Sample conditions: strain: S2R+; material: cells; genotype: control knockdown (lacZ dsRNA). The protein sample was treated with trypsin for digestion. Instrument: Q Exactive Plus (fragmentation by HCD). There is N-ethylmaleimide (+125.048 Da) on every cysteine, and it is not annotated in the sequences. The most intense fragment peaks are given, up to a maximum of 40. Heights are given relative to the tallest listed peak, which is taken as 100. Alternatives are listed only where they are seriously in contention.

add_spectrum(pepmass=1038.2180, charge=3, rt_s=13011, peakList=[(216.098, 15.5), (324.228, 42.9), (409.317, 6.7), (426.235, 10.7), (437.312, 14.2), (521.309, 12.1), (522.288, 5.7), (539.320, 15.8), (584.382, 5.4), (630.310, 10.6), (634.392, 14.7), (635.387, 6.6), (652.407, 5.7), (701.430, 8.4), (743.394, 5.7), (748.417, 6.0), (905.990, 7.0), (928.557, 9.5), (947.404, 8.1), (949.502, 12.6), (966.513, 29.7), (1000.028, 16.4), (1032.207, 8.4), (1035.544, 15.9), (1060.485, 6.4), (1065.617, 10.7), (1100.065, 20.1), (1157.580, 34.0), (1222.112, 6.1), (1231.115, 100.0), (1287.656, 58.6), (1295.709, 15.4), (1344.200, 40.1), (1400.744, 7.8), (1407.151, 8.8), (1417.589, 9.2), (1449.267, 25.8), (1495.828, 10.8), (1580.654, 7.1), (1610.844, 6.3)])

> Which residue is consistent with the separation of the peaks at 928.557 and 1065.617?
Observed 137.060, residue mass 137.059, matched to histidine (H).

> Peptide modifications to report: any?
None to report.

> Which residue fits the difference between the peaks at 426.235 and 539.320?
Gap: 113.085 | Match: leucine or isoleucine (L/I) | Residue mass: 113.084

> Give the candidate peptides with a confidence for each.
NTPILIFDEATSSLDSITEHNILQALTR, very likely

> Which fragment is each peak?
701.430 = y6; 928.557 = y8 +NI; 1065.617 = y9 +H; 1295.709 = y11 +TE; 1495.828 = y13 +SI; 748.417 = y13²⁺; 1610.844 = y14 +D; 905.990 = y16²⁺ +SL; 949.502 = y17²⁺ +S; 1000.028 = y18²⁺ +T; 1035.544 = y19²⁺ +A; 1100.065 = y20²⁺ +E; 1157.580 = y21²⁺ +D; 1231.115 = y22²⁺ +F; 1287.656 = y23²⁺ +I; 1344.200 = y24²⁺ +L; 1400.744 = y25²⁺ +I; 1449.267 = y26²⁺ +P; 966.513 = y26³⁺; 216.098 = b2 +NT; 426.235 = b4 +PI; 539.320 = b5 +L; 652.407 = b6 +I; 1222.112 = y22-H2O²⁺; 521.309 = b5-H2O; 522.288 = b5-NH3; 634.392 = b6-H2O; 1032.207 = precursor-H2O³⁺; 324.228 = internal-PIL; 437.312 = internal-PILI; 584.382 = internal-PILIF